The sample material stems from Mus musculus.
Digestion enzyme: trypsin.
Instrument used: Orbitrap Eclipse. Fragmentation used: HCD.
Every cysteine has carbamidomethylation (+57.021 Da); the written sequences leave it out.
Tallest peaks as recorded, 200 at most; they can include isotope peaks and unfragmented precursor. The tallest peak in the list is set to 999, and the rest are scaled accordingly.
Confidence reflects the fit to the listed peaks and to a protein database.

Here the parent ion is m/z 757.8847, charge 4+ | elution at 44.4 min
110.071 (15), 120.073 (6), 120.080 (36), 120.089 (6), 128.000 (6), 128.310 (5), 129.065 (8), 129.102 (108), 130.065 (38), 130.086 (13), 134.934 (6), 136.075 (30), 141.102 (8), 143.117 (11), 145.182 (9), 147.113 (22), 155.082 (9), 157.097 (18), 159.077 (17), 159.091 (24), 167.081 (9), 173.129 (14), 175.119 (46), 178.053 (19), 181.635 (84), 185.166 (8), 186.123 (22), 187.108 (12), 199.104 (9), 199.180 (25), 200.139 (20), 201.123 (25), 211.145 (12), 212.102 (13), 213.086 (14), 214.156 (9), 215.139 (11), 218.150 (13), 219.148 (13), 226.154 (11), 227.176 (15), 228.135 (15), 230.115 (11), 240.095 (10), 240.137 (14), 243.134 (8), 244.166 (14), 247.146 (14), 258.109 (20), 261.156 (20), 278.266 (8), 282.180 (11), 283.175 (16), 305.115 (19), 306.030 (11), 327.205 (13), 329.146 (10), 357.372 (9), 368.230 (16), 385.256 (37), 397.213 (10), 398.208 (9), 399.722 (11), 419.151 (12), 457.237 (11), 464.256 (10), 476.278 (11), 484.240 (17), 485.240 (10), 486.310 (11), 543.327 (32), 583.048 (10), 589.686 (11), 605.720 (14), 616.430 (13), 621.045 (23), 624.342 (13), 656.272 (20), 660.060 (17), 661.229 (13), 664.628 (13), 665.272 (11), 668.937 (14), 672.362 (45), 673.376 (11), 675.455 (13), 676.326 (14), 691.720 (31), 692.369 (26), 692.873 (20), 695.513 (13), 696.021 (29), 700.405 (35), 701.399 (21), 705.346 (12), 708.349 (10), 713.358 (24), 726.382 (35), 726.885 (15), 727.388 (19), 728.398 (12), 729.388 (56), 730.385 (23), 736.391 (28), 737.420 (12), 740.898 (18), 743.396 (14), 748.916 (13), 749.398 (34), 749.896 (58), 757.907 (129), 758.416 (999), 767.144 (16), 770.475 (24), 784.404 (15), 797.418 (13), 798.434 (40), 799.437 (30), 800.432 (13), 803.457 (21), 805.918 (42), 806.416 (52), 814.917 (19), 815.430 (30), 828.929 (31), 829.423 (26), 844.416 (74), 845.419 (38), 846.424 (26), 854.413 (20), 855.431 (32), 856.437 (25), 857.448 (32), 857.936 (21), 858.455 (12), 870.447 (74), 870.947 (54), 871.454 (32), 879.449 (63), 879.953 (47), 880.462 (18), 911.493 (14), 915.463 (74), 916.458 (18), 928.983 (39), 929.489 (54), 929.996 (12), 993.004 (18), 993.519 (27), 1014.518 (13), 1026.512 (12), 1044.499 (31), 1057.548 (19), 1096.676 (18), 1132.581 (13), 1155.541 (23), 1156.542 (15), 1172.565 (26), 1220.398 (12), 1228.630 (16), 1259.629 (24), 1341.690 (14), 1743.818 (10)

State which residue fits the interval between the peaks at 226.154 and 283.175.
Observed difference: 57.021. Matching residue: glycine (G). Residue mass: 57.021.

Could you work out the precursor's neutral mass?
The value is 3027.510 Da, the product of (m/z − 1.00728) and 4.

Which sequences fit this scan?
KPGGVTADTRPFGVSWTVQEAN(deam)GEGTPLR - near certain, 99%

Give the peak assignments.
mz,ion
175.119,y1 +R
385.256,y3 +PL
486.310,y4 +T
543.327,y5 +G
672.362,y6 +E
729.388,y7 +G
844.416,y8 +N(deam)
915.463,y9 +A
1044.499,y10 +E
1172.565,y11 +Q
226.154,b2 +KP
283.175,b3 +G
726.382,b8
692.369,b14 2+
828.929,b16 2+ +SW
879.449,b17 2+ +T
928.983,b18 2+ +V
993.004,b19 2+ +Q
1057.548,b20 2+ +E
368.230,y3-NH3
1155.541,y11-NH3
870.447,b17-H2O 2+
212.102,internal PGG
329.146,internal QEA
120.080,immonium F
159.091,immonium W
692.873,b14 2+ isotope
727.388,b8 isotope
728.398,b8 2nd isotope
730.385,y7 isotope
845.419,y8 isotope
846.424,y8 2nd isotope
870.947,b17-H2O 2+ isotope
871.454,b17-H2O 2+ 2nd isotope
879.953,b17 2+ isotope
880.462,b17 2+ 2nd isotope
929.489,b18 2+ isotope
929.996,b18 2+ 2nd isotope
1156.542,y11-NH3 isotope